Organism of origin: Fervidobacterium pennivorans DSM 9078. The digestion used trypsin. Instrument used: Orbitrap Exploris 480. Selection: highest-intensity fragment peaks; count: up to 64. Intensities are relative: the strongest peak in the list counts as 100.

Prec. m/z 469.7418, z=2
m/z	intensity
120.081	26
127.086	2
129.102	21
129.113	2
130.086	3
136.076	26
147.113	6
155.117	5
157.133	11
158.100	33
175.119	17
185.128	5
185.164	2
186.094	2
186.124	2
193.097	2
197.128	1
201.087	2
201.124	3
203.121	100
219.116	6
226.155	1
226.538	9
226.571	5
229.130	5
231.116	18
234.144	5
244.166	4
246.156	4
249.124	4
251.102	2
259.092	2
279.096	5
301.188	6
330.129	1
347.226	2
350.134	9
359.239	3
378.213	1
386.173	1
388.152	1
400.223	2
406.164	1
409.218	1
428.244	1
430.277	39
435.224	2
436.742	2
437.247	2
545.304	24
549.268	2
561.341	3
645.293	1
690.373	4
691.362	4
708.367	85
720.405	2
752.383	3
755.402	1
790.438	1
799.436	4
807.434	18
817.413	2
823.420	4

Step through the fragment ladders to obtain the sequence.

Neutral precursor mass: 937.469 Da, from m/z 469.7418 at charge 2+.

The y ions, taken from the C-terminus, build up from water plus a proton (19.018):
y1 175.119: +156.101 = R
y2 246.156: +71.037 = A
y3 359.239: +113.083 = L/I
y4 430.277: +71.038 = A
y5 545.304: +115.027 = D
y6 708.367: +163.063 = Y
y7 807.434: +99.067 = V
Difference between MH+ and the last y ion: 131.04 = M

The peptide assignment is MVYDAIAR, for which the calculated mass is 937.469 Da. The ladders do not distinguish L from I.

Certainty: confident
Peak identities: {"203.121": "a2", "708.367": "y6", "430.277": "y4", "136.076": "immonium Y", "545.304": "y5", "807.434": "y7", "231.116": "b2", "175.119": "y1", "157.133": "int(AI-CO)", "350.134": "int(YDA)", "185.128": "int(AI)", "229.130": "y2-NH3", "279.096": "int(YD)", "246.156": "y2", "359.239": "y3", "251.102": "int(YD-CO)", "129.113": "immonium R"}